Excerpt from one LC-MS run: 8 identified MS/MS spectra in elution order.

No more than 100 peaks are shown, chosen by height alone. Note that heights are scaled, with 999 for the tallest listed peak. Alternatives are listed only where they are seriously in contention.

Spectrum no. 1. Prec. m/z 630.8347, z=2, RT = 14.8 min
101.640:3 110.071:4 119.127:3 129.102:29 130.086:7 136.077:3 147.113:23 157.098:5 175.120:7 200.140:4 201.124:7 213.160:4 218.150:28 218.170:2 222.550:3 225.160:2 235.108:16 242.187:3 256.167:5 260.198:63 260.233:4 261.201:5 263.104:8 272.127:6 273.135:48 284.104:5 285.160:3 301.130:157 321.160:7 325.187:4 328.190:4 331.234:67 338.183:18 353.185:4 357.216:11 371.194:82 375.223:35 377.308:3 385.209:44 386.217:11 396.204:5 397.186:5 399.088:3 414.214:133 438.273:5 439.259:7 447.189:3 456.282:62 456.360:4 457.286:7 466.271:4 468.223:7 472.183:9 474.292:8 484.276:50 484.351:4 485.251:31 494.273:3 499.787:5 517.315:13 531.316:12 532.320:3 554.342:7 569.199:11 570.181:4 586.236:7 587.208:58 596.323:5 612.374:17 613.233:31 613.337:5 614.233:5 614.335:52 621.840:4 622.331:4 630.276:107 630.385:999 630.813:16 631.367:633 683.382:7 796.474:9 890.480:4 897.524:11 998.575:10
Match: DFTTLEAHAKK
Estimated confidence: good
Alternative assignments: none
Mods: none; Elemental formula: C56H89N15O18; Calculated mass: 1259.6510 Da; Precursor mass error: +3.0 ppm; Protein: Phosphoglycerate kinase (pgk, P62423); Precursor neutral mass: 1259.655 Da
Peaks accounted for: [(110.071, "H immonium"), (129.102, "y1-H2O"), (130.086, "y1-NH3"), (147.113, "y1"), (235.108, "a2"), (263.104, "b2"), (447.189, "b4-H2O"), (466.271, "y4-NH3"), (499.787, "y9^2"), (554.342, "y5"), (621.840, "p-H2O^2"), (622.331, "p-NH3^2"), (683.382, "y6"), (796.474, "y7"), (897.524, "y8"), (998.575, "y9")]

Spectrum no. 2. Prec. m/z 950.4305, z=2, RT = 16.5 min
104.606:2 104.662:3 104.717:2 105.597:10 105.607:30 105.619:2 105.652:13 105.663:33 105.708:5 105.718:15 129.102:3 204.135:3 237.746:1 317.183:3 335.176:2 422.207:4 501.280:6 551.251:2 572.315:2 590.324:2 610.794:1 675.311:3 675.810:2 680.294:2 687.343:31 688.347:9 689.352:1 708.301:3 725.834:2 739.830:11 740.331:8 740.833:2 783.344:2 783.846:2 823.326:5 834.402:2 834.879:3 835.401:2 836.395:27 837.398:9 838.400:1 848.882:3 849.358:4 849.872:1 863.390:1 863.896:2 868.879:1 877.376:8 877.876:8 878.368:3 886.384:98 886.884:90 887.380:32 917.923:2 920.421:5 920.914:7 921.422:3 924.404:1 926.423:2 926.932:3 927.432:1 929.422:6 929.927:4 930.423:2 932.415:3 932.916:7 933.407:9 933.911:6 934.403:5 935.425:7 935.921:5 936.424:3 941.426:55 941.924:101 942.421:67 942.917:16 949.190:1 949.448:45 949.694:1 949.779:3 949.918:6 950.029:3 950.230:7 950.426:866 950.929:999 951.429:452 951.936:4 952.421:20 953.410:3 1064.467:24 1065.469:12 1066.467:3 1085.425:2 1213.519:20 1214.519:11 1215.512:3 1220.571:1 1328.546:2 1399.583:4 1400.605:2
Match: SSGIRADFDDREESMGK
Estimated confidence: firm
Alternative assignments: none
Mods: none; Elemental formula: C76H122N24O31S; Calculated mass: 1898.8429 Da; Precursor mass error: +1.9 ppm; Protein: Threonine--tRNA ligase (thrS, Q6M057); Precursor neutral mass: 1898.846 Da
Peaks accounted for: [(129.102, "y1-H2O"), (204.135, "y2"), (335.176, "y3"), (422.207, "y4"), (501.280, "b5"), (551.251, "y5"), (572.315, "b6"), (610.794, "b11^2"), (675.311, "b12^2"), (675.810, "b12^2 isotope"), (680.294, "y6"), (687.343, "b7"), (688.347, "b7 isotope"), (689.352, "b7 2nd isotope"), (739.830, "b13^2"), (740.331, "b13^2 isotope"), (740.833, "b13^2 2nd isotope"), (783.344, "b14^2"), (783.846, "b14^2 isotope"), (836.395, "y7"), (837.398, "y7 isotope"), (838.400, "y7 2nd isotope"), (863.390, "y15^2"), (863.896, "y15^2 isotope"), (877.376, "b16^2"), (877.876, "b16^2 isotope"), (932.415, "b9-NH3"), (933.407, "y8-H2O"), (934.403, "y8-H2O isotope"), (941.426, "p-H2O^2"), (941.924, "p-NH3^2"), (942.421, "p-NH3^2 isotope"), (942.917, "p-NH3^2 2nd isotope"), (950.426, "p^2"), (950.929, "p^2 isotope"), (951.429, "p^2 2nd isotope"), (951.936, "p^2 3rd isotope"), (1064.467, "b10"), (1065.469, "b10 isotope"), (1066.467, "b10 2nd isotope"), (1213.519, "y10"), (1214.519, "y10 isotope"), (1215.512, "y10 2nd isotope"), (1220.571, "b11"), (1328.546, "y11"), (1399.583, "y12")]

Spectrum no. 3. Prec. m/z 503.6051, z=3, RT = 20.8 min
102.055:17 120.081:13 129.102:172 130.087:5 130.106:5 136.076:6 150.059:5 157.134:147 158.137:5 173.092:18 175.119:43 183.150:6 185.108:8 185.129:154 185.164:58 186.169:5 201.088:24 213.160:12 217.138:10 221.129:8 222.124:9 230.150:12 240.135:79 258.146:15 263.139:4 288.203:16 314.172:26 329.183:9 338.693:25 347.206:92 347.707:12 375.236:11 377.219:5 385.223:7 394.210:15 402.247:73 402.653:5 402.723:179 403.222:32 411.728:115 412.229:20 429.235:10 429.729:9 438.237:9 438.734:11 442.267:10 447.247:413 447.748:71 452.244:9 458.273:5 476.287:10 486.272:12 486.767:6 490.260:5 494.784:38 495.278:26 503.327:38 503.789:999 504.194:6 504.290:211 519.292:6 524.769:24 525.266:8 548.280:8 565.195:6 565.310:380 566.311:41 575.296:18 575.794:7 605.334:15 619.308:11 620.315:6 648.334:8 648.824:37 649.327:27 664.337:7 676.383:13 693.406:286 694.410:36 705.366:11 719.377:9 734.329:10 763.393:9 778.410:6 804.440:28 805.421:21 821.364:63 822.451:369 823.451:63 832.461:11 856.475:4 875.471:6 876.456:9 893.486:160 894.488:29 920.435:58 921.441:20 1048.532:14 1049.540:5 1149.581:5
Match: VIFTKVSDEDISR
Estimated confidence: good
Alternative assignments: none
Mods: none; Elemental formula: C66H109N17O23; Calculated mass: 1507.7882 Da; Precursor mass error: +3.5 ppm; Protein: Methionine--tRNA ligase (metG, Q6M0E5); Precursor neutral mass: 1507.793 Da
Peaks accounted for: [(102.055, "E immonium"), (120.081, "F immonium"), (175.119, "y1"), (185.164, "a2"), (186.169, "a2 isotope"), (213.160, "b2"), (375.236, "y3"), (490.260, "y4"), (524.769, "y9^2"), (525.266, "y9^2 isotope"), (575.296, "y10^2"), (575.794, "y10^2 isotope"), (619.308, "y5"), (620.315, "y5 isotope"), (648.824, "y11^2"), (649.327, "y11^2 isotope"), (705.366, "y12^2"), (734.329, "y6"), (821.364, "y7"), (920.435, "y8"), (921.441, "y8 isotope"), (1048.532, "y9"), (1049.540, "y9 isotope"), (1149.581, "y10")]

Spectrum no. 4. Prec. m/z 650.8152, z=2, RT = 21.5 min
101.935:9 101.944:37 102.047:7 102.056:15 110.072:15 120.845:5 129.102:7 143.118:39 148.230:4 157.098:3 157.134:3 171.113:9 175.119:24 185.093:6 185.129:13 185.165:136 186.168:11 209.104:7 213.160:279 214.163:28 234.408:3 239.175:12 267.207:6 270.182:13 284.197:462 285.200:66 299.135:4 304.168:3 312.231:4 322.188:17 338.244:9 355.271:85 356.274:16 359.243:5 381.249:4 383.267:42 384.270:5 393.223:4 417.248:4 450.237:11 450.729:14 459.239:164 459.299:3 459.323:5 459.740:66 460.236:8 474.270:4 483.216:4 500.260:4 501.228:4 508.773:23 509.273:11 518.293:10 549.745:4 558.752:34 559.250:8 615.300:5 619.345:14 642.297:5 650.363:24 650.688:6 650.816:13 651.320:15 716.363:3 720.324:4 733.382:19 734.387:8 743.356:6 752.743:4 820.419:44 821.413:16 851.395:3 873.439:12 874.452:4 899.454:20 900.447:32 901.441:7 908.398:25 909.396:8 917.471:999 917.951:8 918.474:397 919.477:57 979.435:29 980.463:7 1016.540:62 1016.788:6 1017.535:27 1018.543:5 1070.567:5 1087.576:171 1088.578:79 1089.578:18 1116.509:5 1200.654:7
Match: ALHAGMMDDLAR
Estimated confidence: good
Alternative assignments: none
Mods: none; Elemental formula: C53H89N17O17S2; Calculated mass: 1299.6064 Da; Precursor mass error: +7.3 ppm; Protein: Acetyl-CoA decarbonylase/synthase complex subunit alpha (cdhA, Q6LYK6); Precursor neutral mass: 1299.616 Da
Peaks accounted for: [(110.072, "H immonium"), (157.134, "a2"), (175.119, "y1"), (185.129, "b2"), (322.188, "b3"), (359.243, "y3"), (393.223, "b4"), (474.270, "y4"), (549.745, "y10-H2O^2"), (558.752, "y10^2"), (559.250, "y10^2 isotope"), (615.300, "y11^2"), (642.297, "p-NH3^2"), (650.816, "p^2"), (651.320, "p^2 isotope"), (908.398, "y8"), (909.396, "y8 isotope"), (979.435, "y9")]
Further peaks fit a co-eluting peptide: VLAVPSNTTIER, charge 2, m/z 650.37; its peaks: b2 213.160, b3 284.197, b4 383.267, y3 417.248, y4 518.293, y5 619.345, y6 733.382, y7 820.419, y8 917.471, y9 1016.540, y10 1087.576, y11 1200.654

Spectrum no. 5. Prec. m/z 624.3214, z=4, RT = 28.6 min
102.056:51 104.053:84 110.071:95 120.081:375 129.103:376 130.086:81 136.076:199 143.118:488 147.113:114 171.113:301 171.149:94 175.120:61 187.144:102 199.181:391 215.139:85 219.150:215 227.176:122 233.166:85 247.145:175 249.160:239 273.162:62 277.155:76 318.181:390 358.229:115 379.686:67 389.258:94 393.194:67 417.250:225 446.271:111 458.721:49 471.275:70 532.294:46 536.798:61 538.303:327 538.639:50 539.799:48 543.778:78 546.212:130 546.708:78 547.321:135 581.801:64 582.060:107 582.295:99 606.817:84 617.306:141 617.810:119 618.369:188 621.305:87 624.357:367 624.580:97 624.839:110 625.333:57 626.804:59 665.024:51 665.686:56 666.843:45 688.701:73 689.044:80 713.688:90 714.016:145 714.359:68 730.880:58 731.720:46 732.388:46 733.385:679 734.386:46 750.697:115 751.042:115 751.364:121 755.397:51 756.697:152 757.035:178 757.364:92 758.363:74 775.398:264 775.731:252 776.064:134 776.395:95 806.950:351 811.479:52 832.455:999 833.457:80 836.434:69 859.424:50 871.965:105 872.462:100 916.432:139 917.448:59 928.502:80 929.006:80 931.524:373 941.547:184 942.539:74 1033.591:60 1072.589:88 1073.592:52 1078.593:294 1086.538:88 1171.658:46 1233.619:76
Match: AVMEAHLAGDAEKVMPEIREAVK
Estimated confidence: good
Alternative assignments: none
Mods: none; Elemental formula: C107H180N30O34S2; Calculated mass: 2493.2720 Da; Precursor mass error: -6.2 ppm; Protein: 5,10-methenyltetrahydromethanopterin hydrogenase (hmd, Q6M0Z1); Precursor neutral mass: 2493.256 Da
Peaks accounted for: [(102.056, "E immonium"), (104.053, "M immonium"), (110.071, "H immonium"), (129.103, "y1-H2O"), (130.086, "y1-NH3"), (143.118, "a2"), (147.113, "y1"), (171.113, "b2"), (358.229, "y6^2"), (471.275, "y8^2"), (536.798, "y9^2"), (581.801, "y21^4"), (625.333, "int PEIRE"), (665.024, "y18^3"), (688.701, "y19^3"), (731.720, "y20^3"), (775.398, "y21^3"), (775.731, "y21^3 isotope"), (776.064, "y21^3 2nd isotope"), (776.395, "y21^3 3rd isotope"), (836.434, "y15^2"), (871.965, "y16^2"), (872.462, "y16^2 isotope"), (928.502, "y17^2"), (929.006, "y17^2 isotope"), (941.547, "y8"), (1072.589, "y9"), (1073.592, "y9 isotope"), (1171.658, "y10")]

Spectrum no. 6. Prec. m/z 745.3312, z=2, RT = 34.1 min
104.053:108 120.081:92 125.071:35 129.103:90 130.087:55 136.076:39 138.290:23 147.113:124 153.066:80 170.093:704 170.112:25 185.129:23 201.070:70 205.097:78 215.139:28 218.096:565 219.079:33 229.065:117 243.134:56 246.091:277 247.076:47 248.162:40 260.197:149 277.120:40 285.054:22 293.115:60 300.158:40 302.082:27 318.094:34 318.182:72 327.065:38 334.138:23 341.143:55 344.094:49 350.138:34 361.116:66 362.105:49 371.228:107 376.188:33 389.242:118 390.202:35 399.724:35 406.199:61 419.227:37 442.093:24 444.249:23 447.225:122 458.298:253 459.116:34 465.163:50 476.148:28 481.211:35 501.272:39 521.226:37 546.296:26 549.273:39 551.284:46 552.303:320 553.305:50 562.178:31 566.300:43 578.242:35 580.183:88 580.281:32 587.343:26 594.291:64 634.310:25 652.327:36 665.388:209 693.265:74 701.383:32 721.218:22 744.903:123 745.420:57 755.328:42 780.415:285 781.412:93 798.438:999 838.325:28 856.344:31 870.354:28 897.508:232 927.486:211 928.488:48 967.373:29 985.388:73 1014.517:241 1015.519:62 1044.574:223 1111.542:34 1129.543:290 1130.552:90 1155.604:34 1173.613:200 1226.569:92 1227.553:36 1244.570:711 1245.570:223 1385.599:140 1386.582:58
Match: NMDDSFDIYEIK
Estimated confidence: firm
Alternative assignments: none
Mods: none; Elemental formula: C65H96N14O24S; Calculated mass: 1488.6443 Da; Precursor mass error: +2.4 ppm; Precursor neutral mass: 1488.648 Da
Peaks accounted for: [(104.053, "M immonium"), (120.081, "F immonium"), (129.103, "y1-H2O"), (130.087, "y1-NH3"), (136.076, "Y immonium"), (147.113, "y1"), (215.139, "int EI-CO"), (218.096, "a2"), (219.079, "int MD-CO"), (229.065, "b2-NH3"), (243.134, "int EI"), (246.091, "b2"), (247.076, "int MD"), (260.197, "y2"), (293.115, "int YE"), (318.094, "int DDS"), (344.094, "b3-NH3"), (350.138, "int DSF"), (361.116, "b3"), (362.105, "int MDD"), (371.228, "y3-H2O"), (376.188, "int FDI"), (389.242, "y3"), (406.199, "int IYE"), (459.116, "b4-NH3"), (465.163, "int DDSF"), (476.148, "b4"), (521.226, "int DIYE"), (552.303, "y4"), (553.305, "y4 isotope"), (665.388, "y5"), (780.415, "y6"), (781.412, "y6 isotope"), (927.486, "y7"), (928.488, "y7 isotope"), (1014.517, "y8"), (1015.519, "y8 isotope"), (1111.542, "y9-H2O"), (1129.543, "y9"), (1226.569, "y10-H2O"), (1227.553, "y10-NH3"), (1244.570, "y10"), (1245.570, "y10 isotope")]
Further peaks fit a co-eluting peptide: FGIEFVPNEPITK, charge 2, m/z 745.90; its peaks: b2 205.097, y2 248.162, b3 318.182, b4 447.225, y4 458.298, y5 587.343, b5 594.291, y6 701.383, y7 798.438, y8 897.508, y9 1044.574, b10 1130.552, y10 1173.613

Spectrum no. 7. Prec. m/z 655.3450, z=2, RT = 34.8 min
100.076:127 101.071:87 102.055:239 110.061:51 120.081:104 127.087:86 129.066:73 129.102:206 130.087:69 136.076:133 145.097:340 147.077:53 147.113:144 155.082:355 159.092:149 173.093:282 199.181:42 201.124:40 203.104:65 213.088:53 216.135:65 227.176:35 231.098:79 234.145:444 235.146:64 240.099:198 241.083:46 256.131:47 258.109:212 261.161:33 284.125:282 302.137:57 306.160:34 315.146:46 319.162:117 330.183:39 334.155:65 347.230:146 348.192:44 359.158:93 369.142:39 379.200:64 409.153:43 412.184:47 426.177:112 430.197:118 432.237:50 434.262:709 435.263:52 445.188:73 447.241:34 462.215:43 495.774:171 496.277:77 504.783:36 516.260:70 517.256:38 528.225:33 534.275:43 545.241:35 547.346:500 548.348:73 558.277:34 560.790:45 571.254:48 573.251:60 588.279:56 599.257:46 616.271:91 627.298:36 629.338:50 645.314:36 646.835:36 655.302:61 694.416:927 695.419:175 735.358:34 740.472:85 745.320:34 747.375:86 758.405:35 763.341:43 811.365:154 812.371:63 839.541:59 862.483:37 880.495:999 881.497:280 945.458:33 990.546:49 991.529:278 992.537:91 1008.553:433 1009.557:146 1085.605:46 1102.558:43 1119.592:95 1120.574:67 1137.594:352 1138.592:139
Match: ATEQWFLSISK
Estimated confidence: firm
Alternative assignments: none
Mods: none; Elemental formula: C61H92N14O18; Calculated mass: 1308.6714 Da; Precursor mass error: +3.1 ppm; Protein: Isoleucine--tRNA ligase (ileS, Q6LX78); Precursor neutral mass: 1308.675 Da
Peaks accounted for: [(101.071, "Q immonium"), (102.055, "E immonium"), (120.081, "F immonium"), (129.102, "y1-H2O"), (130.087, "y1-NH3"), (145.097, "a2"), (147.113, "y1"), (155.082, "b2-H2O"), (159.092, "W immonium"), (173.093, "b2"), (201.124, "int LS"), (203.104, "int TE-CO"), (213.088, "int TE-H2O"), (216.135, "y2-H2O"), (231.098, "int TE"), (234.145, "y2"), (235.146, "y2 isotope"), (240.099, "int EQ-H2O"), (258.109, "int EQ"), (261.161, "int FL"), (284.125, "b3-H2O"), (302.137, "b3"), (306.160, "int WF-CO"), (315.146, "int QW"), (330.183, "int FLS-H2O"), (334.155, "int WF"), (347.230, "y3"), (348.192, "int FLS"), (359.158, "int TEQ"), (412.184, "b4-H2O"), (430.197, "b4"), (432.237, "y7-NH3^2"), (434.262, "y4"), (435.263, "y4 isotope"), (447.241, "int WFL"), (462.215, "int QWF"), (495.774, "y8-H2O^2"), (496.277, "y8-H2O^2 isotope"), (504.783, "y8^2"), (534.275, "int WFLS"), (547.346, "y5"), (548.348, "y5 isotope"), (560.790, "y9-NH3^2"), (588.279, "a5"), (616.271, "b5"), (646.835, "p-NH3^2"), (694.416, "y6"), (695.419, "y6 isotope"), (763.341, "b6"), (862.483, "y7-H2O"), (880.495, "y7"), (881.497, "y7 isotope"), (990.546, "y8-H2O"), (991.529, "y8-NH3"), (992.537, "y8-NH3 isotope"), (1008.553, "y8"), (1009.557, "y8 isotope"), (1119.592, "y9-H2O"), (1120.574, "y9-NH3"), (1137.594, "y9"), (1138.592, "y9 isotope")]

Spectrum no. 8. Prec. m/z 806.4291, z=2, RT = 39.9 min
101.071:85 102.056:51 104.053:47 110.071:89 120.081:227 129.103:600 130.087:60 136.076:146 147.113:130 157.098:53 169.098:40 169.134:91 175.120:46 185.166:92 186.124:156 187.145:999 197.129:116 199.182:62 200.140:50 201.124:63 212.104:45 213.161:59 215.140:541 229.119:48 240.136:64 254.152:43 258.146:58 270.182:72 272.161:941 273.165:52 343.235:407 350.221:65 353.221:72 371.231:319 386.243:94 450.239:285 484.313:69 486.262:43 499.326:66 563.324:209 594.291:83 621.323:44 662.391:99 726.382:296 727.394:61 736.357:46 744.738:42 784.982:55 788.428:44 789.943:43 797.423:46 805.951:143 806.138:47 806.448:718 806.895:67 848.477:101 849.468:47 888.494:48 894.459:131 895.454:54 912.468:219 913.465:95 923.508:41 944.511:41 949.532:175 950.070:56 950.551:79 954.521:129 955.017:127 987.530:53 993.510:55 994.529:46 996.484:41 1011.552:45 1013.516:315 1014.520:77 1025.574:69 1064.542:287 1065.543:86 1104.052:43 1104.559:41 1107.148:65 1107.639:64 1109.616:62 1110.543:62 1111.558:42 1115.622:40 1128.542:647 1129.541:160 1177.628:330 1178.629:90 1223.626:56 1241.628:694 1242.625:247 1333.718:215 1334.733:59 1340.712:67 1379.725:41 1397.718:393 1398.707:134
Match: TLGVIDTWYLGM[Oxidation]VK
Estimated confidence: firm
Alternative assignments: none
Mods: oxidation on M12; Elemental formula: C75H118N16O21S; Calculated mass: 1610.8378 Da; Precursor mass error: +3.6 ppm; Protein: F420-non-reducing hydrogenase subunit alpha (vhuA, Q6LWL5); Precursor neutral mass: 1610.844 Da
Peaks accounted for: [(104.053, "M immonium"), (129.103, "y1-H2O"), (130.087, "y1-NH3"), (136.076, "Y immonium"), (147.113, "y1"), (157.098, "int GV"), (185.166, "int VI-CO"), (187.145, "a2"), (197.129, "b2-H2O"), (201.124, "int ID-CO"), (213.161, "int VI"), (215.140, "b2"), (229.119, "int ID"), (254.152, "b3-H2O"), (270.182, "int LGV"), (272.161, "b3"), (273.165, "b3 isotope"), (343.235, "a4"), (353.221, "b4-H2O"), (371.231, "b4"), (386.243, "y4-CH4SO"), (450.239, "y4"), (484.313, "b5"), (499.326, "y5-CH4SO"), (563.324, "y5"), (621.323, "y10^2"), (662.391, "y6-CH4SO"), (726.382, "y6"), (797.423, "p-H2O^2"), (912.468, "y7"), (913.465, "y7 isotope"), (996.484, "y8-NH3"), (1013.516, "y8"), (1014.520, "y8 isotope"), (1064.542, "y9-CH4SO"), (1065.543, "y9-CH4SO isotope"), (1128.542, "y9"), (1129.541, "y9 isotope"), (1177.628, "y10-CH4SO"), (1178.629, "y10-CH4SO isotope"), (1223.626, "y10-H2O"), (1241.628, "y10"), (1242.625, "y10 isotope"), (1333.718, "y12-CH4SO"), (1334.733, "y12-CH4SO isotope"), (1397.718, "y12")]

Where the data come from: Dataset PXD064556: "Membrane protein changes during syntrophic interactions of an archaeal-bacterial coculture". The study's record names Nitratidesulfovibrio vulgaris str. Hildenborough and Methanococcus maripaludis S2. Recorded for this sample: treatment: monoculture; material: whole cells; medium: CCMA medium, anaerobic, 37 °C; time: stationary phase. Proteins were digested with trypsin. Fragmentation was carried out by HCD, with Orbitrap Exploris 480 as the instrument.